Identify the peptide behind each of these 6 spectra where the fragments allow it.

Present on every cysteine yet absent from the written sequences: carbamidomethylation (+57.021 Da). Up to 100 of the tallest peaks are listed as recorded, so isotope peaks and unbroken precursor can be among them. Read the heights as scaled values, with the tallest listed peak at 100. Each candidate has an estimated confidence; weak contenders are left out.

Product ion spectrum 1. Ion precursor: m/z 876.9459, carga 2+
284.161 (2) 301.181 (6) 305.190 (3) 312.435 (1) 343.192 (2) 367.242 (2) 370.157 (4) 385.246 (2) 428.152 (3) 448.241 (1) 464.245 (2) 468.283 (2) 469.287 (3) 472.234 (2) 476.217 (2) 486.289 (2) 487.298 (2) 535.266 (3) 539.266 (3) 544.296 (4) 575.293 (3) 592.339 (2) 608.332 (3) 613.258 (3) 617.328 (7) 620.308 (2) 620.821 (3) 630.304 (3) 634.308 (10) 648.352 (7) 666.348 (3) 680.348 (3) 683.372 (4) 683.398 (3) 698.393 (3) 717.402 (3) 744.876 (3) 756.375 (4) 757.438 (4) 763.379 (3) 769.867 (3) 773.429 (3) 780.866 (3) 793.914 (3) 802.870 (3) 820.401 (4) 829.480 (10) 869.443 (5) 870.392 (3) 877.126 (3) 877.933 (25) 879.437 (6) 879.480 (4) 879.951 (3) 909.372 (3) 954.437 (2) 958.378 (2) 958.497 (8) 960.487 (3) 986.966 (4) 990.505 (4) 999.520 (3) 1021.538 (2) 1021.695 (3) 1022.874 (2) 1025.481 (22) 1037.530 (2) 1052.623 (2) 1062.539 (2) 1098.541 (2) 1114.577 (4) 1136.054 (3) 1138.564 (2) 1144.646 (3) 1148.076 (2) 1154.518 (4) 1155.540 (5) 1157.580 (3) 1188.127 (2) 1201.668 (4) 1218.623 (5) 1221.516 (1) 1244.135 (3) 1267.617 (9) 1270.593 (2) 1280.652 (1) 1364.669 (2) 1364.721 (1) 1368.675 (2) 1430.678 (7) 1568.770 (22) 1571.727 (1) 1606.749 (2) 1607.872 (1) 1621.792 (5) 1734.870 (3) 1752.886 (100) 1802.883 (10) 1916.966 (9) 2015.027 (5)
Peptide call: IAK(lac)TLEDFDLGTTEK
Assignment confidence: probable, 90%
Next best: none close
Share of listed intensity explained: 43%
Taxon: Mus musculus
Ions assigned: 385.25 b3; 468.28 b4-H2O; 486.29 b4; 535.27 y5; 544.30 int. K(lac)TLE; 634.31 y11^2+; 648.35 y6; 680.35 b12-NH3^2+; 763.38 y7; 820.40 y14^2+; 990.51 b8; 1025.48 y9; 1154.52 y10; 1218.62 b10; 1267.62 y11; 1368.68 y12; 1568.77 y13; 1606.75 b14; 1621.79 y14-H2O; 1752.89 p

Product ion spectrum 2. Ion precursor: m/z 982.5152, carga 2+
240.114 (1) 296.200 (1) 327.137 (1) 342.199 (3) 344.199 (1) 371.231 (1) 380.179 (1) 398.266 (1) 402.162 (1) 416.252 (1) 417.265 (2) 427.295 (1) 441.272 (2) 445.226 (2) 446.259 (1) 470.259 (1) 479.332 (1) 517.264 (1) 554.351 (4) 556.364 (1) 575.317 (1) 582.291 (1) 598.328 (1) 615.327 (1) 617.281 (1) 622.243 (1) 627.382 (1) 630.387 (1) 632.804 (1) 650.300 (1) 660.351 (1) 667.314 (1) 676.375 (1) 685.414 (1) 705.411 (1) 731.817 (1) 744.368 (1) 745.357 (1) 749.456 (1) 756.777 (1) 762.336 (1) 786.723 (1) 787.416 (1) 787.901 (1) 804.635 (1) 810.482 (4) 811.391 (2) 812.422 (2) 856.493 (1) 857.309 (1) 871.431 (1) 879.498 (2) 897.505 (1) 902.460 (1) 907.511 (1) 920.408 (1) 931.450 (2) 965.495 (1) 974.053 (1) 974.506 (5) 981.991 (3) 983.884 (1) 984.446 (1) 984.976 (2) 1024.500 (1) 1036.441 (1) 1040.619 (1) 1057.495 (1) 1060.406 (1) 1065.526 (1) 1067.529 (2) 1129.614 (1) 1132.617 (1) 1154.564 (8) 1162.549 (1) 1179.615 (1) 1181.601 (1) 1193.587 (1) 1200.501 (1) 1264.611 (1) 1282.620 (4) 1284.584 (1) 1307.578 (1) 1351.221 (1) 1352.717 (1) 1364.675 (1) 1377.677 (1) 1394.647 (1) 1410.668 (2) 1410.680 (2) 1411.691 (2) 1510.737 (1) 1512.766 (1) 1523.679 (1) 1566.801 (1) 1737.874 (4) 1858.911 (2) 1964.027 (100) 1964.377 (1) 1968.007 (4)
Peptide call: LLDLVQQSCNYK(hib)QLR
Assignment confidence: probable, 90%
Next best: none close
Share of listed intensity explained: 63%
Taxon: Mus musculus
Ions assigned: 342.20 b3; 441.27 int. LDLV; 554.35 b5; 630.39 y4; 632.80 y9-H2O^2+; 810.48 b7; 879.50 b8-H2O; 897.51 b8; 907.51 y6; 1067.53 y7; 1154.56 y8; 1264.61 y9-H2O; 1282.62 y9; 1410.68 y10; 1411.69 y10 13C; 1737.87 y13; 1964.03 p

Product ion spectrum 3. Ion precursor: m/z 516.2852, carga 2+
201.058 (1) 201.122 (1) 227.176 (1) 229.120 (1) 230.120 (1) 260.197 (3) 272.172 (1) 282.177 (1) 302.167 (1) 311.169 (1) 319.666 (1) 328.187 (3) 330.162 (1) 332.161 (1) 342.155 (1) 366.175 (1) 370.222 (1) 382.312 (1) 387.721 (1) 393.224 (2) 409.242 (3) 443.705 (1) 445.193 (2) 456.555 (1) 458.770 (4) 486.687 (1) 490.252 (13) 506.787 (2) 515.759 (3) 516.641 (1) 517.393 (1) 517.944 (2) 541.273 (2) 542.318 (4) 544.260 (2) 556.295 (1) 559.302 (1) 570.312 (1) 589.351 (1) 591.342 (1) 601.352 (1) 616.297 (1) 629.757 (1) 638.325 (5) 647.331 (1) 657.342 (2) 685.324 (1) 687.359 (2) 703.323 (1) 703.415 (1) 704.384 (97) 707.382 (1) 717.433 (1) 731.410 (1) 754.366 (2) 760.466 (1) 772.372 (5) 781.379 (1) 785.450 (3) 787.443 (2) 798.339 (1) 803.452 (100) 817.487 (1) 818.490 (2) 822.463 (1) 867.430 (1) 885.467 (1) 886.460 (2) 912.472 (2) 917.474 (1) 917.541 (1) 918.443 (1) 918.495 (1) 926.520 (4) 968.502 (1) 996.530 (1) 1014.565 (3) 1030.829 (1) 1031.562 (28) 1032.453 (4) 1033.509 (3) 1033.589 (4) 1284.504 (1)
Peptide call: DLVK(hib)DDIK
Assignment confidence: probable, 90%
Next best: none close
Share of listed intensity explained: 74%
Taxon: Mus musculus
Ions assigned: 201.12 a2; 229.12 b2; 260.20 y2; 328.19 b3; 393.22 y6-H2O^2+; 445.19 int. K(hib)DD; 458.77 y7^2+; 490.25 y4; 542.32 b4; 544.26 int. VK(hib)DD; 657.34 b5; 687.36 y5-NH3; 704.38 y5; 754.37 b6-H2O; 772.37 b6; 803.45 y6; 1031.56 p

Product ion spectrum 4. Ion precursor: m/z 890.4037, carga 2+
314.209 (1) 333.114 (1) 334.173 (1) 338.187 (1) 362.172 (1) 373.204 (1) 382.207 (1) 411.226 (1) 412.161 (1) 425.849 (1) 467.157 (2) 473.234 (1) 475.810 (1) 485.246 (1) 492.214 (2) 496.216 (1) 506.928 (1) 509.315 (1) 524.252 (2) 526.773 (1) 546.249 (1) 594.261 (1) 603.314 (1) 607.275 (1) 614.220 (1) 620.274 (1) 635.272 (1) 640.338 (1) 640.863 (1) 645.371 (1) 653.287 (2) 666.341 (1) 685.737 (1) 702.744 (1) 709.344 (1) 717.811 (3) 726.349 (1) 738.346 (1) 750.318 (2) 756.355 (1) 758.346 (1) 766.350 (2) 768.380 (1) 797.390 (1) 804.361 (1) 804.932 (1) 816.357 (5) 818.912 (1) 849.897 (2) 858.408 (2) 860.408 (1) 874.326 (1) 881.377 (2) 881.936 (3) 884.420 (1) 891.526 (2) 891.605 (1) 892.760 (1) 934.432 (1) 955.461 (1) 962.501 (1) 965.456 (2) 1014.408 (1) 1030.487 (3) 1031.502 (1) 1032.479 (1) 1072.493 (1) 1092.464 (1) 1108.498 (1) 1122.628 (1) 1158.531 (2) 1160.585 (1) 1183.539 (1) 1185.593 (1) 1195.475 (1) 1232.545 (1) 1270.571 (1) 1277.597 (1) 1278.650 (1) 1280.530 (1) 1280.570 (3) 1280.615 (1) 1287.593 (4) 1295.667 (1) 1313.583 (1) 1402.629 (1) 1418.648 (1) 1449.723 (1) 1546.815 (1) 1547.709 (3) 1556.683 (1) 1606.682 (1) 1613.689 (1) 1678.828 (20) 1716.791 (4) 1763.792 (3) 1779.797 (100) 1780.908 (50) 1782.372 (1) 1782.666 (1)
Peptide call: MTIM(ox)EQK(hib)YEGEYR
Assignment confidence: possible, 40%
Next best: none close
Ions assigned: 338.19 y2; 524.25 y4; 620.27 b9-NH3^2+; 635.27 y5-H2O; 653.29 y5; 717.81 y10^2+; 750.32 b6; 816.36 y6; 858.41 p-CH4SO^2+; 1030.49 y7; 1158.53 y8; 1270.57 y9-NH3; 1287.59 y9; 1313.58 b10; 1547.71 y11; 1779.80 p

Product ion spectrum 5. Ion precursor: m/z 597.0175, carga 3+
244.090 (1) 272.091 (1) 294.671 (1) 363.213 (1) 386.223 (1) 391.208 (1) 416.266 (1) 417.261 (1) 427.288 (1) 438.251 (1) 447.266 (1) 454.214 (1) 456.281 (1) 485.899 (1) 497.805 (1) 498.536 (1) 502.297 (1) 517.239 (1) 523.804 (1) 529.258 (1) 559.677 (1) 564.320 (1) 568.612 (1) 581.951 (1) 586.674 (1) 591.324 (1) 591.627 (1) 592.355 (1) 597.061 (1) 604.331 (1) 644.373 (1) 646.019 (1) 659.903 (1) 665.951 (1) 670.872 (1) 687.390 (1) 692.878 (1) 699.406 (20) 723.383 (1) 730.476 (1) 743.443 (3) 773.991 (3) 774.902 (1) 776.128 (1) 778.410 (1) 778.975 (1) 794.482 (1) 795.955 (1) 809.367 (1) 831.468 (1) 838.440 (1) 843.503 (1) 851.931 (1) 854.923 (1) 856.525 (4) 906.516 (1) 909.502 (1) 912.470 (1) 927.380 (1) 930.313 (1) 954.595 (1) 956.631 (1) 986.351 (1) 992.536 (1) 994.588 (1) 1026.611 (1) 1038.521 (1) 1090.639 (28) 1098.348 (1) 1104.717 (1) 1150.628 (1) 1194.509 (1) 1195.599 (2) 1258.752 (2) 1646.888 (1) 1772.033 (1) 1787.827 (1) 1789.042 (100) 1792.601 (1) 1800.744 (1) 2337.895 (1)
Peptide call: K(hib)AGKLDPHLVLDQLR
Assignment confidence: unlikely, 25%
Next best: KAGK(hib)LDPHLVLDQLR (unlikely, 10%)
Ions assigned, assuming the first: 416.27 y3; 523.80 b9^2+; 644.37 y5; 687.39 b12^2+; 699.41 b6; 743.44 y6; 856.53 y7; 1090.64 y9; 1258.75 b11; 1789.04 p

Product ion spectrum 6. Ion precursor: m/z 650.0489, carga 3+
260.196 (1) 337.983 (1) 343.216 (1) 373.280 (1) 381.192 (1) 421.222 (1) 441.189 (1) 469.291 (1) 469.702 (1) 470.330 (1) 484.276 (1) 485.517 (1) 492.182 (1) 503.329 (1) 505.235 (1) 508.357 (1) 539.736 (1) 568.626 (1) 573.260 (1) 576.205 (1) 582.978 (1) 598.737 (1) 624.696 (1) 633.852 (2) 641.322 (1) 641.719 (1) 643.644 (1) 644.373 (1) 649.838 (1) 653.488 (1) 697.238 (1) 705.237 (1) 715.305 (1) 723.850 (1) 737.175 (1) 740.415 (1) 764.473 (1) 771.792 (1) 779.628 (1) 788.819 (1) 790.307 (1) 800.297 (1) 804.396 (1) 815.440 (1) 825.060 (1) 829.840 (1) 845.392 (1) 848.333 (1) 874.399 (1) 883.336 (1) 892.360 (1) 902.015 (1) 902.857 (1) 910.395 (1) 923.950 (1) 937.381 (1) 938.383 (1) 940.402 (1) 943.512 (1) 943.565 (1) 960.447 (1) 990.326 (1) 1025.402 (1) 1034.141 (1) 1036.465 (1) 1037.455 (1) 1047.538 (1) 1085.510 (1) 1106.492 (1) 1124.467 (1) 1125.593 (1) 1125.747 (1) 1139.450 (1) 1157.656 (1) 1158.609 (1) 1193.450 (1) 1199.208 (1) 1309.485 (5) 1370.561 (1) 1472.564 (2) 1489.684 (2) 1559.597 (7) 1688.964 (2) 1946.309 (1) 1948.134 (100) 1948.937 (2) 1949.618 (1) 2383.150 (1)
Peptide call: none found

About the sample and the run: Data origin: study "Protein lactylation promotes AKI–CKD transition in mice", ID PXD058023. The sample under study is from Mus musculus. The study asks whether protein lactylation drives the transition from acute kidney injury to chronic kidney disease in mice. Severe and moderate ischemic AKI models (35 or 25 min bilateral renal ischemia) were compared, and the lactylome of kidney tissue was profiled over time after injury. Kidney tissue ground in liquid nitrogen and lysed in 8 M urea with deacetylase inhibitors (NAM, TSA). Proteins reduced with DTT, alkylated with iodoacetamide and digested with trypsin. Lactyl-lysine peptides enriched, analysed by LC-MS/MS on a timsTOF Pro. Proteolysis: trypsin. Which instrument? timsTOF Pro. Processing: isotope clusters collapsed and converted to charge 1; other peaks left as measured.